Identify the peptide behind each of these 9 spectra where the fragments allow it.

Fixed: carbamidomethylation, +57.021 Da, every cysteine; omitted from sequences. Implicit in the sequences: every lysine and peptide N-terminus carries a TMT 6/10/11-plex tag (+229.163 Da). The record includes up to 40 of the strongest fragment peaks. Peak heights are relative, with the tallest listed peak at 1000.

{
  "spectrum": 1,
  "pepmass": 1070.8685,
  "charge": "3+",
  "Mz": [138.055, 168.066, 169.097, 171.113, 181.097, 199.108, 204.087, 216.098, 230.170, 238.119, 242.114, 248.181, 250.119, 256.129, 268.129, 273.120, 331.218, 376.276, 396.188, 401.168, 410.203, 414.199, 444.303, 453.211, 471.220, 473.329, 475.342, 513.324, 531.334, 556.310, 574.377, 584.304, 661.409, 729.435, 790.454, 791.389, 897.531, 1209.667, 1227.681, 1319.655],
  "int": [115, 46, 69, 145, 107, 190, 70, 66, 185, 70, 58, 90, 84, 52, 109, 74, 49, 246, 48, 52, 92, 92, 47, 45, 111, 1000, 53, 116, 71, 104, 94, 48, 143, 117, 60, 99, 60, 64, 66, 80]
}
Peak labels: -
Shortlist: no confident match

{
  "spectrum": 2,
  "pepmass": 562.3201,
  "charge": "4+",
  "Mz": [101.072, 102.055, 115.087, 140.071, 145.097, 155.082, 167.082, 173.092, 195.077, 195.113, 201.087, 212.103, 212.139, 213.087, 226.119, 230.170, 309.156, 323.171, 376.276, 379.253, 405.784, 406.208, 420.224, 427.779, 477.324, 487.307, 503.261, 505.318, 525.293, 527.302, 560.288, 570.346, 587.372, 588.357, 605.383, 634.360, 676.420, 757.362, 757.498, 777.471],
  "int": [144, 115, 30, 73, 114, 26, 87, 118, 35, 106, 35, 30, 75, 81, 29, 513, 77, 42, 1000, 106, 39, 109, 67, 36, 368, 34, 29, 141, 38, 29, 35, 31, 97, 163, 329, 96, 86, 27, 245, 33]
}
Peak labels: -
Shortlist: unidentified

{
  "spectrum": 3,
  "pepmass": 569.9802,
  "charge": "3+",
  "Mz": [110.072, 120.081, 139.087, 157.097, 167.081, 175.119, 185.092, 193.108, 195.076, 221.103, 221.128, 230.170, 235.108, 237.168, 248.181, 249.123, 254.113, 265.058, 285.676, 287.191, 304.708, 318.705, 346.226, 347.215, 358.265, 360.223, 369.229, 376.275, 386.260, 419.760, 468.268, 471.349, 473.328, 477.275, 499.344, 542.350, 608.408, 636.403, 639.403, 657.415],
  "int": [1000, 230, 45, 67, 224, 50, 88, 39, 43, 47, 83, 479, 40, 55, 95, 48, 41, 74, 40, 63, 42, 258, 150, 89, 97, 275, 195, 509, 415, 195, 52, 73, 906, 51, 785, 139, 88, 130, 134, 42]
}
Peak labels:
m/z 110.072: imm H
m/z 120.081: imm F
m/z 157.097: int PS-CO
m/z 167.081: int PS-H2O
m/z 185.092: int PS
m/z 221.128: int TF-CO
m/z 230.170: intact tag
m/z 237.168: y2²⁺
m/z 249.123: int TF
m/z 265.058: int S(+79.97)P
m/z 287.191: b1
m/z 318.705: b4²⁺
m/z 358.265: a2
m/z 360.223: b5-H2O²⁺
m/z 369.229: b5²⁺
m/z 376.275: y1
m/z 386.260: b2
m/z 471.349: a3
m/z 473.328: y2
m/z 477.275: b7-H3PO4²⁺
m/z 499.344: b3
m/z 542.350: y3-H2O
m/z 608.408: a4
m/z 636.403: b4
m/z 639.403: y4-H2O
m/z 657.415: y4
Shortlist:
  GVLHTFS(+79.97)PSPK, probability 65%
  GVLHT(+79.97)FSPSPK, probability 15%
  GVLHTFSPS(+79.97)PK, probability 15%
Positional isomers that this scan does not fully resolve.

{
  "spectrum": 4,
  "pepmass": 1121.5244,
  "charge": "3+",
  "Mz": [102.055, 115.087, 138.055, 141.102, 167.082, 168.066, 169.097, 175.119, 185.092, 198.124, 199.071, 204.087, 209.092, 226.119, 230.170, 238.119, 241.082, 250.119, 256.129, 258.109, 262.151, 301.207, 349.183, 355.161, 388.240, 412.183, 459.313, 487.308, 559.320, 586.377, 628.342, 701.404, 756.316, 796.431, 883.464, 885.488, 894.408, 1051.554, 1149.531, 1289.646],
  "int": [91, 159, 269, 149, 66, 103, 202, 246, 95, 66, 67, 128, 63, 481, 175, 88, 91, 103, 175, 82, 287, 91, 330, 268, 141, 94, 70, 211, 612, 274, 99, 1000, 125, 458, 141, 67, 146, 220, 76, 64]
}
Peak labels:
m/z 102.055: imm E
m/z 141.102: int PA-CO
m/z 167.082: int PS-H2O
m/z 169.097: int PA
m/z 175.119: y1
m/z 185.092: int PS
m/z 198.124: int PQ-CO
m/z 226.119: int PQ
m/z 230.170: intact tag
m/z 238.119: int SPA-H2O
m/z 256.129: int SPA
m/z 258.109: int QE
m/z 262.151: y2
m/z 301.207: b1
m/z 349.183: y3
m/z 355.161: int PQE
m/z 388.240: b2
m/z 412.183: int PQEG
m/z 459.313: a3
m/z 487.308: b3
m/z 559.320: y5
m/z 586.377: b4
m/z 628.342: y6-H3PO4
m/z 701.404: b5
m/z 796.431: y8-H3PO4
m/z 883.464: y9-H3PO4
m/z 885.488: b7
m/z 894.408: y8
m/z 1051.554: y11-H3PO4
m/z 1149.531: y11
m/z 1289.646: b11
Shortlist:
  ASVVDPSTESSPAPQEGSEQPASPAS(+79.97)PLSSR via the M+1 peak, probability 95%
PTMs: phosphorylation on S26
Bond coverage: 13 of 30

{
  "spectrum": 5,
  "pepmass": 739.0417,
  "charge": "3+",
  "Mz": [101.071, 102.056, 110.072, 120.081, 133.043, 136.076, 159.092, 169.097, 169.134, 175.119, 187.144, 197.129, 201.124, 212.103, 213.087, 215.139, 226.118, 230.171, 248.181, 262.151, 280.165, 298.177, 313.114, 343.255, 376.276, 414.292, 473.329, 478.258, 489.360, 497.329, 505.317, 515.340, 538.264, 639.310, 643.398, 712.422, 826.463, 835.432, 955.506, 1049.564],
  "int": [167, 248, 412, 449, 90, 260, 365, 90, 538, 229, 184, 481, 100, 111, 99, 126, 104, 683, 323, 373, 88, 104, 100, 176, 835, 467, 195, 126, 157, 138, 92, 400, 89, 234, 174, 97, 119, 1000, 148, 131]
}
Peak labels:
m/z 101.071: imm Q
m/z 102.056: imm E
m/z 120.081: imm F
m/z 169.134: int PV-CO
m/z 175.119: y1
m/z 187.144: int IT-CO
m/z 197.129: int PV
m/z 201.124: int VT
m/z 215.139: int IT
m/z 230.171: intact tag
m/z 262.151: y2
m/z 280.165: int PVT-H2O
m/z 298.177: int PVT
m/z 343.255: b1
m/z 414.292: b2
m/z 497.329: b3-H2O
m/z 515.340: b3
m/z 538.264: y4
m/z 639.310: y5
m/z 643.398: b4
m/z 712.422: b5-H3PO4
m/z 826.463: b6-H3PO4
m/z 835.432: y7
m/z 955.506: b7-H3PO4
m/z 1049.564: y9
Shortlist:
  LATQS(+79.97)NEITIPVTFESR, probability 99%
PTMs: phosphorylation on S5
Bond coverage: 10 of 16

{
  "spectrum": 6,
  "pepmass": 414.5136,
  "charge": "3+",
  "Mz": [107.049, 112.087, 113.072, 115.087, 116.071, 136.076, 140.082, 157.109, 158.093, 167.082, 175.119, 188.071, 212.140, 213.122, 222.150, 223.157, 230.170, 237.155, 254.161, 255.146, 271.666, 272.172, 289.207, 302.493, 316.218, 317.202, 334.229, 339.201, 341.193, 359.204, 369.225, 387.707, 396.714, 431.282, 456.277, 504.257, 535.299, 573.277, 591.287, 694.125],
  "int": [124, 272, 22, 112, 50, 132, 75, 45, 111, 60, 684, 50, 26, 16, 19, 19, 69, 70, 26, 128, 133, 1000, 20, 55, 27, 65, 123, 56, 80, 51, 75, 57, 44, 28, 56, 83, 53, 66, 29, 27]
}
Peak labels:
m/z 112.087: imm R-NH3
m/z 136.076: imm Y
m/z 157.109: y1-H2O
m/z 158.093: y1-NH3
m/z 175.119: y1
m/z 230.170: intact tag
m/z 237.155: b2²⁺
m/z 254.161: y2-H2O
m/z 255.146: y2-NH3
m/z 271.666: b3-H3PO4²⁺
m/z 272.172: y2
m/z 289.207: a1
m/z 317.202: b1
m/z 341.193: y3-H3PO4
m/z 456.277: b2-NH3
m/z 504.257: y4-H3PO4
Shortlist:
  SRS(+79.97)YS(+79.97)PR, probability 95%
PTMs: phosphorylation on S3 and phosphorylation on S5
Bond coverage: 4 of 6

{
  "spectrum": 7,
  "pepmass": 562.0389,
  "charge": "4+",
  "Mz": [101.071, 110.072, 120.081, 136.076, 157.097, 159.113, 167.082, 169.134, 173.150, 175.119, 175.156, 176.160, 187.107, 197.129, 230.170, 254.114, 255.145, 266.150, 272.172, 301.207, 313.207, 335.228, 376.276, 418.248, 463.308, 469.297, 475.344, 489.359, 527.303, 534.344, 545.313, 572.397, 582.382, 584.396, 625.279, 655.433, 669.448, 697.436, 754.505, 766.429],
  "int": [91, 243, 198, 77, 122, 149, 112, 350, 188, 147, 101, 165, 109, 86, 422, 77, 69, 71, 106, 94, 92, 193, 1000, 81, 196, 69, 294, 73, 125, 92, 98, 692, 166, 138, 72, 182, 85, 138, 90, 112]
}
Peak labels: -
Shortlist: not identified

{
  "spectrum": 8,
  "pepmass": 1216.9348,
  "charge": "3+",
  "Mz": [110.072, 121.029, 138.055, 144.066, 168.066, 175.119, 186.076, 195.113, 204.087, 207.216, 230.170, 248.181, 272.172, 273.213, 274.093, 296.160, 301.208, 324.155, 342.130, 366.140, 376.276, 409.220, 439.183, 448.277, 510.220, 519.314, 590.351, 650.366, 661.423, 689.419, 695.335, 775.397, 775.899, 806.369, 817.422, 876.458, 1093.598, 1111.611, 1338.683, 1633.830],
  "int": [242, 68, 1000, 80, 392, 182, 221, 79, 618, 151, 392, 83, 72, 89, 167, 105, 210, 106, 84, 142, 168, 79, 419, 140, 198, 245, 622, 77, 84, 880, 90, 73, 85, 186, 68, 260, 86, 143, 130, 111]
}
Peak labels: -
Shortlist: unknown

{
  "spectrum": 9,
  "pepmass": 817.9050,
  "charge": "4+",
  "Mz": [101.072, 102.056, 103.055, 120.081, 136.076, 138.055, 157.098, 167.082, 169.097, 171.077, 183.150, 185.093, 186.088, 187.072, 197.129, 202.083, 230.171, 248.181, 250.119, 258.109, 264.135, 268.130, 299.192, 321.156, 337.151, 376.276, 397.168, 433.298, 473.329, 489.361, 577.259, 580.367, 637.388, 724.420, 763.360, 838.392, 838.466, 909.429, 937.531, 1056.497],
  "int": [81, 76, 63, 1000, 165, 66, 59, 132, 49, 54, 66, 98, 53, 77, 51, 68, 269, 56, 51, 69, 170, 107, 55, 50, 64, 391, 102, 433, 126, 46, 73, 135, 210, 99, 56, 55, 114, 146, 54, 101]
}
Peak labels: -
Shortlist: no confident match

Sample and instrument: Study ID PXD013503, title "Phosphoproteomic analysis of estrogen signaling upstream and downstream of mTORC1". Source organism: Homo sapiens. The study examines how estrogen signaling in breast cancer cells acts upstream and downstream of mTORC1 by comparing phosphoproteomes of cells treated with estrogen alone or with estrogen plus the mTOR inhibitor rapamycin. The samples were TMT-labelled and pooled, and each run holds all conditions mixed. Cells digested with trypsin, TMT-labelled, phosphopeptide-enriched and fractionated; LC-MS/MS on a Q Exactive. These spectra were measured on Q Exactive.